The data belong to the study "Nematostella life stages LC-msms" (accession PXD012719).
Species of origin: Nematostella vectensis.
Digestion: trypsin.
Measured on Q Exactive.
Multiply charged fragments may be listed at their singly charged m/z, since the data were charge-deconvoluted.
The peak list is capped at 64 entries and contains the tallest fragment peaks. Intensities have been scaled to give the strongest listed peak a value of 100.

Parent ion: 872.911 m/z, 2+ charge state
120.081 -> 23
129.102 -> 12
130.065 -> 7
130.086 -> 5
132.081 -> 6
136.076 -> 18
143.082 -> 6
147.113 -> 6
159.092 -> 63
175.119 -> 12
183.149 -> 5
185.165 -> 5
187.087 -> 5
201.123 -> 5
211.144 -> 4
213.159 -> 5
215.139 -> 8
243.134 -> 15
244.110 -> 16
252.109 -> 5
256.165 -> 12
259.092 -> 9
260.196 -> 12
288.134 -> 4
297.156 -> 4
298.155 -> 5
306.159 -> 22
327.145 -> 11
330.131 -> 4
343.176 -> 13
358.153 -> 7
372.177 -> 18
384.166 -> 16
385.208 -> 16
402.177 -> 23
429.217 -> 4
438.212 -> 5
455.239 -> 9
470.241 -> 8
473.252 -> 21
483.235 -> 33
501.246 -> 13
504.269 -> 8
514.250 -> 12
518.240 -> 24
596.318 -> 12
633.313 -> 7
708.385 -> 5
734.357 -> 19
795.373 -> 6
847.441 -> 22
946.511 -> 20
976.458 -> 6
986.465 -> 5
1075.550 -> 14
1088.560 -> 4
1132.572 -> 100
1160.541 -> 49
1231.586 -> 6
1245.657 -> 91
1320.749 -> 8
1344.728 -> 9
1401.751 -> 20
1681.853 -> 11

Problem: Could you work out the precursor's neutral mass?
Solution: Result 1743.807 Da; calc: (m/z − 1.00728) × 2.

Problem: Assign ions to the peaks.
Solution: 120.081 immonium F, 143.082 b1, 175.119 y1, 256.165 b2, 306.159 y2, 385.208 b3, 514.250 b4, 518.240 y4, 976.458 y8, 1160.541 y10, 1231.586 y11

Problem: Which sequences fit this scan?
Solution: (carb)-VIEEAPSPFVDPDMR
Estimated confidence: probable

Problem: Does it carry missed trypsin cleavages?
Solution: There are none.

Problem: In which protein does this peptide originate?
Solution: Propionyl-CoA carboxylase alpha chain, mitochondrial (NEMVEDRAFT_v1g171935, A7SLP5), residues 274 to 288.